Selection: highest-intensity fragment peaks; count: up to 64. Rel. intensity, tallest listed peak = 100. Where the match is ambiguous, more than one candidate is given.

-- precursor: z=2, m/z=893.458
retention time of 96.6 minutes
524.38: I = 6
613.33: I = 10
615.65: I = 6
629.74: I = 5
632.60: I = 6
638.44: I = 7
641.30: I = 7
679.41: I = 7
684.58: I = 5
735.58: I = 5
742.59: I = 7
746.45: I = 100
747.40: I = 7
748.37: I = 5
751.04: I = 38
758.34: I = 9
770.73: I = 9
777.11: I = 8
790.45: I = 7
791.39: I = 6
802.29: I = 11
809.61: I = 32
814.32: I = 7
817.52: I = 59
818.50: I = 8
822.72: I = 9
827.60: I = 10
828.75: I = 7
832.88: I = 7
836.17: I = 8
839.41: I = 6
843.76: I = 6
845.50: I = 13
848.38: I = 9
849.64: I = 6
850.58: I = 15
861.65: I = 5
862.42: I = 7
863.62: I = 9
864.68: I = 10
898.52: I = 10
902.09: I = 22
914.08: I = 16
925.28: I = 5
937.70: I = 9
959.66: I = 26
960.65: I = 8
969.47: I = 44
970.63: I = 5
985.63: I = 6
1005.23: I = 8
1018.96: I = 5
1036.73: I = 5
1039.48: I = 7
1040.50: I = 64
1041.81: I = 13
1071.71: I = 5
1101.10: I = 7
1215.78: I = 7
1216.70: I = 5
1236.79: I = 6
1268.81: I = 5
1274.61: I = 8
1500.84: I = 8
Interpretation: [Acetyl]-GSVPEESVAAAPEVVFR
Estimated probability: 0.99
Calculated monoisotopic mass: 1784.8945 Da
Explained intensity: 50%
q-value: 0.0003
From protein: 4-coumarate--CoA ligase (LOC123136589, A0A3B6PI34)
Order taken from the database: G1-V3, P4-E5, S7-V8, P12-R17
What each peak is:
a6	613.33
b6	641.30
y6	746.45
y6 13C	747.40
y14²⁺	751.04
y7	817.52
y7 13C	818.50
b9	898.52
y9	959.66
y9 13C	960.65
b10	969.47
b10 13C	970.63
b11	1040.50
y12	1274.61
y14	1500.84

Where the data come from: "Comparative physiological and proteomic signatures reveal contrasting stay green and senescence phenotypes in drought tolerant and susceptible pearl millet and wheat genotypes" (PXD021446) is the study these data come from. Species in the dataset: Triticum aestivum and [Pennisetum] glaucum subsp. monodii. Comparative physiological and proteomic study of drought stress responses in drought-tolerant and susceptible genotypes of pearl millet (843-22B, ICTP8203) and wheat (White Fife, TRI 5630). Roots, leaves and seeds were collected from well-watered control and drought-stressed plants with four biological replicates per condition to define stay-green and senescence proteome signatures. Recorded for this sample: extract: total protein, SDS-PAGE pre-fractionated, in-gel tryptic digest. Enzymatic digestion was performed using trypsin. Setup: LTQ Orbitrap Elite, CID. MS2 resolution: low (0.5 m/z tolerance).